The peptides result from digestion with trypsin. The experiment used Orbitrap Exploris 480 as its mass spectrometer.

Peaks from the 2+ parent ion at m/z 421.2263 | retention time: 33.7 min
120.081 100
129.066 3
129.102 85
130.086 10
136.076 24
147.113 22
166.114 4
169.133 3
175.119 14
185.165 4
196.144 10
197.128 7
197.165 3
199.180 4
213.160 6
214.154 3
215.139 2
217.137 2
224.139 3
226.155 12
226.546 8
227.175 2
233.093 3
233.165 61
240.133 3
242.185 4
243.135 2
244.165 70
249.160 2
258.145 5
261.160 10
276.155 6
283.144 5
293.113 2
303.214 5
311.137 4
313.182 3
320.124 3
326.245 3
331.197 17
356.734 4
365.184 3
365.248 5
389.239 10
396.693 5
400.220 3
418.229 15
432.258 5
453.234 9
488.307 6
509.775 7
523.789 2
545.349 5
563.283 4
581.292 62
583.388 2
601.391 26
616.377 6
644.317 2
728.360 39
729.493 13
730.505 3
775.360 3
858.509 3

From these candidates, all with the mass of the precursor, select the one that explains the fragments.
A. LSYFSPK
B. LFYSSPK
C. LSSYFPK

Answer: B
For the b and y ions, the match counts are 4 for A, 7 for B and 3 for C.

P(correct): 0.99
Peak annotations: 120.081 = imm. F; 129.102 = y1-18; 130.086 = y1-17; 136.076 = imm. Y; 147.113 = y1; 226.155 = y2-18; 233.165 = a2; 244.165 = y2; 261.160 = b2; 283.144 = int. FY-28; 311.137 = int. FY; 331.197 = y3; 400.220 = y4-18; 418.229 = y4; 563.283 = y5-18; 581.292 = y5; 728.360 = y6